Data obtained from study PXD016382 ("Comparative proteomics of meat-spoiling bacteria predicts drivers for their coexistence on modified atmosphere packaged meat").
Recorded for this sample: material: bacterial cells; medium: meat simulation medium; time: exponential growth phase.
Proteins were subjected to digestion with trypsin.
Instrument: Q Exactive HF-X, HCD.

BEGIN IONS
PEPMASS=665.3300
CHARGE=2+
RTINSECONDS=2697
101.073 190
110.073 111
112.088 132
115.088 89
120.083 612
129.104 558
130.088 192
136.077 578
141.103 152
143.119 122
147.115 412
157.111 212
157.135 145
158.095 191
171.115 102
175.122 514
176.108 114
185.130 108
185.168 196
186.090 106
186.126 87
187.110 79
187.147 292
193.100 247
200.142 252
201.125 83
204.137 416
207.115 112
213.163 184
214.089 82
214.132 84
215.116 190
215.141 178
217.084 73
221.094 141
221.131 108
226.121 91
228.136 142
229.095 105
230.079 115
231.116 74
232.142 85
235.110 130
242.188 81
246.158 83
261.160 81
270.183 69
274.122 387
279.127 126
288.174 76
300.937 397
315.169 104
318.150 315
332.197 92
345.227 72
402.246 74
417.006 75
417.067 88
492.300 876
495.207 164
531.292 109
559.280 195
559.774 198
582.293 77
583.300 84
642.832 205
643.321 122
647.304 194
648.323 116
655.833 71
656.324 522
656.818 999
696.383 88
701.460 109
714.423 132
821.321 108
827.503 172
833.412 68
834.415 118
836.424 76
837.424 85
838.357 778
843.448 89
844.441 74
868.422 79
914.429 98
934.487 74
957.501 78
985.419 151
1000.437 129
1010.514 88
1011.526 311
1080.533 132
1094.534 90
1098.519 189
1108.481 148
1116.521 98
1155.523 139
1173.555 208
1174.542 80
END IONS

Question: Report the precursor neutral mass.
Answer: Mass (neutral) 1328.645 Da, computed as (m/z − 1.00728) × 2.

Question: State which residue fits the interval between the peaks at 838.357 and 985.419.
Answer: Gap: 147.062 | Match: phenylalanine (F) | Residue mass: 147.068

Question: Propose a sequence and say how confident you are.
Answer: RGW[Oxidation]SGYDFLGR (confidence 85%)

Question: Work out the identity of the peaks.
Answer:
m/z 112.088: immonium R-NH3
m/z 120.083: immonium F
m/z 136.077: immonium Y
m/z 157.111: y1-H2O
m/z 158.095: y1-NH3
m/z 175.122: y1
m/z 214.132: b2
m/z 215.116: y2-NH3
m/z 232.142: y2
m/z 345.227: y3
m/z 492.300: y4
m/z 656.324: p-H2O²⁺
m/z 656.818: p-NH3²⁺
m/z 821.321: b7-NH3
m/z 838.357: b7
m/z 914.429: y8
m/z 985.419: b8
m/z 1098.519: b9
m/z 1116.521: y9
m/z 1155.523: b10
m/z 1173.555: y10

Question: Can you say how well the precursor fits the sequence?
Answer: Since the calculated m/z is 665.3204, the error works out to +14.5 ppm.

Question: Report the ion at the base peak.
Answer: m/z 656.818 corresponds to p-NH3²⁺, i.e. the whole peptide after loss of ammonia.

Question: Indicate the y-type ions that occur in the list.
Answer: y1, y2, y3, y4, y8, y9 and y10.

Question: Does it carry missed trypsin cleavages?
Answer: Yes, 1; the enzyme did not cut after R1.